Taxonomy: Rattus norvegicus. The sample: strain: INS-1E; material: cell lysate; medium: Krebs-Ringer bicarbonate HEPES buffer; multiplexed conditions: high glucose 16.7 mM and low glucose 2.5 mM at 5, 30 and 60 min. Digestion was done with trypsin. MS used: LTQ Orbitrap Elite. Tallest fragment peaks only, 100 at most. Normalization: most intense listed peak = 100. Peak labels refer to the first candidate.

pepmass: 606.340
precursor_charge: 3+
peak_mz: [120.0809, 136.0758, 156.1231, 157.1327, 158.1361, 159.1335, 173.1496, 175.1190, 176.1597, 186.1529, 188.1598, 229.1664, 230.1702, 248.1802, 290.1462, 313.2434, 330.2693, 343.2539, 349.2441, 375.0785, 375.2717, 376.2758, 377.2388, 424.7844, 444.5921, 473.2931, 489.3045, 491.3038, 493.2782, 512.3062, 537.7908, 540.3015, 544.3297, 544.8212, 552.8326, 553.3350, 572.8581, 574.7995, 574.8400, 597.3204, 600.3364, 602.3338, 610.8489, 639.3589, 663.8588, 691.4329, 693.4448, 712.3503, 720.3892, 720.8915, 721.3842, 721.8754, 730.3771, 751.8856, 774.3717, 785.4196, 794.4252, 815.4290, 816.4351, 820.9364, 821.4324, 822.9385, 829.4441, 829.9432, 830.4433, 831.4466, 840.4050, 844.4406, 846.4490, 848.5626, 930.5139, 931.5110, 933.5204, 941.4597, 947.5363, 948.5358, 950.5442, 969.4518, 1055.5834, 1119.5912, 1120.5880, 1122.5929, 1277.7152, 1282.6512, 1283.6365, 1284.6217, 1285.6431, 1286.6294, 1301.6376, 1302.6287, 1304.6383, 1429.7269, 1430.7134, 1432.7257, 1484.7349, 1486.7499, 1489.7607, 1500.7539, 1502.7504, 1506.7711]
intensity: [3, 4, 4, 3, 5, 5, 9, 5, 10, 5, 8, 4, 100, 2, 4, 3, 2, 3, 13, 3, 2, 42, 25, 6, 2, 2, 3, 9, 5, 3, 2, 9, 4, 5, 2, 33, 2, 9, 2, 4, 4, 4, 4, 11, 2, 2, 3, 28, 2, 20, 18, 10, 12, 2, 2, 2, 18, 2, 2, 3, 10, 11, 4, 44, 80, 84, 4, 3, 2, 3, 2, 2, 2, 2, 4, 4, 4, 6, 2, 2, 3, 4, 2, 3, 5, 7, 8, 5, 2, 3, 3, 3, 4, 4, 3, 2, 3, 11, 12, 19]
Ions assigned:
* 376.2758 = y1+
* 491.3038 = y2+
* 848.5626 = y3+
* 424.7844 = y3++
* 489.3045 = y4++
* 553.3350 = y5++
* 610.8489 = y6++
* 1277.7152 = y7+
* 639.3589 = y7++
* 720.8915 = y8++
* 377.2388 = b1+
* 540.3015 = b2+
* 597.3204 = b3+
* 712.3503 = b4+
* 840.4050 = b5+
* 969.4518 = b6+
* 663.8588 = b7++
* 473.2931 = y2-H2O+
* 544.3297 = y5-H2O++
* 544.8212 = y5-NH3++
* 602.3338 = y6-NH3++
* 349.2441 = a1+
* 512.3062 = a2+
* 941.4597 = a6+
* 600.3364 = prec-H2O+++
* 120.0809 = immonium F
* 136.0758 = immonium Y
* 230.1702 = tag ion
Match: (+229.16)-FYGDQEK(+229.16)DK(+229.16) (prob. 0.99)
Matched intensity: 40%
Protein match: Calreticulin (Calr, P18418)